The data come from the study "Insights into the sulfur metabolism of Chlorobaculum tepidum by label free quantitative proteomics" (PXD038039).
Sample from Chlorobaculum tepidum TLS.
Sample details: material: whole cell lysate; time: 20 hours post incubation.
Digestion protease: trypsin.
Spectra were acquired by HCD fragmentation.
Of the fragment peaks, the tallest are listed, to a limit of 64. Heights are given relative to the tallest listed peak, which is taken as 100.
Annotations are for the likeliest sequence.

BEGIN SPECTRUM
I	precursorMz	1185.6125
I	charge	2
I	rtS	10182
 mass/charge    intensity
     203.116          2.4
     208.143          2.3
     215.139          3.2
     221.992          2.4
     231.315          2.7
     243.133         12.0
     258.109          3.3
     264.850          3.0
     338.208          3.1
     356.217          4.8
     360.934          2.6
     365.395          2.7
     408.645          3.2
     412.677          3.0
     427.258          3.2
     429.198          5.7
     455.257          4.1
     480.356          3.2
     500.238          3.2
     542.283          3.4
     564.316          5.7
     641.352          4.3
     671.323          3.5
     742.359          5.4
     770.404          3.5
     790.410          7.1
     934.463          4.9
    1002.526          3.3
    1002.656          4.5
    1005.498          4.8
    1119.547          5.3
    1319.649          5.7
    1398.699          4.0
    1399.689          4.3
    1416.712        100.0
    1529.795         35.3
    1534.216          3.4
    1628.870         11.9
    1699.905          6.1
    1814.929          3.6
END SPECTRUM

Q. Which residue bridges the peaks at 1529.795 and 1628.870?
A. The peaks are 99.075 apart, matching valine (V) with residue mass 99.068.

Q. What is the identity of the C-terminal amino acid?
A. That is arginine (R).

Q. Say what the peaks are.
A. y4 564.316 | y6 +PE 790.410 | y8 +GS 934.463 | y9 +A 1005.498 | y10 +N 1119.547 | y12 +SL 1319.649 | y13 +P 1416.712 | y14 +L 1529.795 | y15 +V 1628.870 | y16 +A 1699.905 | y17 +D 1814.929 | b2 +EL 243.133 | b3 +L 356.217 | b6 +EAD 671.323 | b7 +A 742.359 | y13-H2O 1398.699 | y13-NH3 1399.689 | b3-H2O 338.208 | a2 215.139 | internal-ADA 258.109 | internal-LLEA 427.258 | internal-LEAD 429.198

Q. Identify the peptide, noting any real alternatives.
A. ELLEADAVLPSLNAGSPELFER
Estimated confidence: 98%

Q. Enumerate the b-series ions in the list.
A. b2, b3, b6 and b7.

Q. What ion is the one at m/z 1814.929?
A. The ion at m/z 1814.929 is y17, corresponding to the last 17 residues (DAVLPSLNAGSPELFER), charge 1+.